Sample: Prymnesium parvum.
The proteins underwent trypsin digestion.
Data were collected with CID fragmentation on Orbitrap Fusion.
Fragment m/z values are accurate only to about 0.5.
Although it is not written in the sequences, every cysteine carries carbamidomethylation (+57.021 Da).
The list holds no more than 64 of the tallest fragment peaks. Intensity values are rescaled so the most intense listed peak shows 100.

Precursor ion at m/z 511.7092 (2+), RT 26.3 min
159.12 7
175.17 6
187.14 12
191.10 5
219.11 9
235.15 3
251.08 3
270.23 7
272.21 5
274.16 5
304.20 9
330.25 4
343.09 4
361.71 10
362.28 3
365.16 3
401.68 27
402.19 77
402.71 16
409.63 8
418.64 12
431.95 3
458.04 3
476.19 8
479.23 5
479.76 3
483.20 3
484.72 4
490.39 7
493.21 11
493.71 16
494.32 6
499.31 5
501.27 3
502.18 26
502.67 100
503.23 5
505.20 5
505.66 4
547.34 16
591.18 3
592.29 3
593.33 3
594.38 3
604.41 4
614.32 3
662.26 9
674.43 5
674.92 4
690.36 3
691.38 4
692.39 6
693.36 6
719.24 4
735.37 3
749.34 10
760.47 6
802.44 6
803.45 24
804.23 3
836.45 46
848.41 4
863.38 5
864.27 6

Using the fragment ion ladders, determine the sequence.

The 2+ precursor at m/z 511.7092 corresponds to a neutral mass of 1021.404 Da.

y series | from C-terminus | start H2O + H+ (19.018):
y1 175.17: +156.15 = R
y2 304.20: +129.03 = E
y3 490.39: +186.19 = W
y4 547.34: +56.95 = G
y5 662.26: +114.92 = D
y6 749.34: +87.08 = S
y7 836.45: +87.11 = S
Last y ion to MH+: 185.96 = possibly W, or A + D, or E + G, or S + V (order not shown)

The b series goes from the N-terminus, and its starting value is a proton (1.007):
b? 187.14: +186.13 = possibly W, or A + D, or E + G, or S + V (order not shown)
b? 274.16: +87.02 = S
b? 476.19: +202.03 = possibly A + M, or D + S, or T + T (order not shown)
b? 719.24: +243.05 = possibly D + K/Q, or E + N, or G + W, or R + S (order not shown)
b? 848.41: +129.17 = E
Final b -> MH+ less water: 155.99 = R

That gives [gap 186.13]SSDGWER; these steps do not settle the rest.

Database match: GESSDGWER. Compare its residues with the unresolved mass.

The gap of 186.13 is GE, calculated 186.064.
Whole peptide: calculated 1021.410 Da, measured 1021.404.

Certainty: 99%
Assigned peaks: y1 175.17; y2 304.20; y3 490.39; y4 547.34; y5 662.26; y6 749.34; y7 836.45; y7++ 418.64; b2 187.14; b3 274.16; b5 476.19; b7 719.24; b8 848.41; b4-H2O 343.09; a6 505.20; prec-H2O++ 502.67